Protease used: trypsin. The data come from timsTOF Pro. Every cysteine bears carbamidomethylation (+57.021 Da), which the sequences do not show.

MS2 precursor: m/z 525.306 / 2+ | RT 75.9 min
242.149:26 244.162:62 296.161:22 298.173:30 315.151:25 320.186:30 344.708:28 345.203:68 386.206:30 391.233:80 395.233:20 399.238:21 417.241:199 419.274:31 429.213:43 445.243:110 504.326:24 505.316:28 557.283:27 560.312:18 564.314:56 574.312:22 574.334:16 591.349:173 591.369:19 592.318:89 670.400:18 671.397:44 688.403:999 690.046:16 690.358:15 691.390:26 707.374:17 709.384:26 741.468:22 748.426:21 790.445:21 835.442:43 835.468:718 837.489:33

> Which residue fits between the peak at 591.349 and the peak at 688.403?
The spacing comes out at 97.054. That corresponds to proline (P), residue mass 97.053.

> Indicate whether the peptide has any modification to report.
Negative.

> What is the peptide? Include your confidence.
1. TLFPSLFPK (high)

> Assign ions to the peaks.
y2 244.16; PSL internal 298.17; y6^2 344.71; y3 391.23; LFPS internal 445.24; y5 591.35; y6-H2O 670.40; y6 688.40; y7 835.47

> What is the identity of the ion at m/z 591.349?
m/z 591.349 is due to y5, that is, the last 5 residues (SLFPK), charge 1+.

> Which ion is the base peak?
The m/z 688.403 peak is y6, meaning the last 6 residues (PSLFPK), charge 1+.

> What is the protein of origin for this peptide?
Magnesium chelatase subunit I (SAMN05444388_10792, A0A1M5QNE8), residues 377 to 385.

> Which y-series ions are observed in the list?
y2, y3, y5, y6 and y7.